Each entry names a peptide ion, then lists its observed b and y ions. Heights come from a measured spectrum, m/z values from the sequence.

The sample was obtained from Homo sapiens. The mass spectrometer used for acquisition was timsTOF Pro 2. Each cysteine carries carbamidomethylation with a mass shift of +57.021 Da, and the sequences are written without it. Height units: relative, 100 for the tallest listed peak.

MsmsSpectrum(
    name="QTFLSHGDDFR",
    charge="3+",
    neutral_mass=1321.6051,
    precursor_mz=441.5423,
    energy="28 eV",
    ms2=[(219.111, 65, "y3²⁺"), (322.187, 86, "y2"), (357.682, 77, "b6²⁺"), (373.664, 49, "y6²⁺"), (417.180, 63, "y7²⁺"), (437.214, 65, "y3"), (473.723, 68, "y8²⁺"), (547.257, 45, "y9²⁺"), (552.241, 38, "y4"), (609.263, 100, "y5"), (746.322, 19, "y6"), (833.354, 44, "y7")]
)

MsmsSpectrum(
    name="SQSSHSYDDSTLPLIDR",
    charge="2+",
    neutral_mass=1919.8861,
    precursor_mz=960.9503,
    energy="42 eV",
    ms2=[(527.221, 79, "b5"), (613.367, 100, "y5"), (614.253, 90, "b6"), (777.316, 79, "b7"), (914.531, 8, "y8")]
)

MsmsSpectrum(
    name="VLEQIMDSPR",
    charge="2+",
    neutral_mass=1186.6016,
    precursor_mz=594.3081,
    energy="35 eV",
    ms2=[(213.160, 24, "b2"), (342.202, 14, "b3"), (359.204, 70, "y3"), (470.261, 39, "b4"), (474.231, 33, "y4"), (605.271, 100, "y5"), (718.355, 57, "y6"), (829.412, 29, "b7"), (846.414, 31, "y7"), (975.456, 81, "y8"), (1088.541, 43, "y9")]
)